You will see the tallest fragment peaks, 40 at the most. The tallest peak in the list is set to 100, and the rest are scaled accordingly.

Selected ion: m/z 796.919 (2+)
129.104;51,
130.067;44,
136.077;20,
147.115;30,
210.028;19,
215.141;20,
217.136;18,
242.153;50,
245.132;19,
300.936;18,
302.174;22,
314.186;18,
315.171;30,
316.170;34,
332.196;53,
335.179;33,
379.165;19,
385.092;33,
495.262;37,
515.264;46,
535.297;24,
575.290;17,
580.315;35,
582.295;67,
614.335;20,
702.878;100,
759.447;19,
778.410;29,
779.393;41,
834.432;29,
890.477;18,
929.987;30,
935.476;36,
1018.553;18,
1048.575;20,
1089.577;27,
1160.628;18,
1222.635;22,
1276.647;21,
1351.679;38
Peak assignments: 129.10: y1-H2O | 147.12: y1 | 242.15: b2 | 834.43: y8 | 935.48: y9 | 1048.58: y10 | 1222.64: y12 | 1351.68: y13
Candidates:
  IQESSLTGESDSVLK (probable, 90%)
Mods: none
Formula: C66H113N17O28
Cleavages seen: 6 of 14
Source protein: HAD-IC family P-type ATPase (KII88_06165, A0AB35FZG1)
Location: 175-189

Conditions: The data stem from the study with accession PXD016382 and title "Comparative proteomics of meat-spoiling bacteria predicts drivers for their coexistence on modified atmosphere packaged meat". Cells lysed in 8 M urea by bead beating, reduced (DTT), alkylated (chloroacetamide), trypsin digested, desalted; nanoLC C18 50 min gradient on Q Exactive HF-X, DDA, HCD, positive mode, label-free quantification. The sample: material: bacterial cells; medium: meat simulation medium; time: exponential growth phase. The protease here was trypsin. Recorded with HCD fragmentation (instrument: Q Exactive HF-X).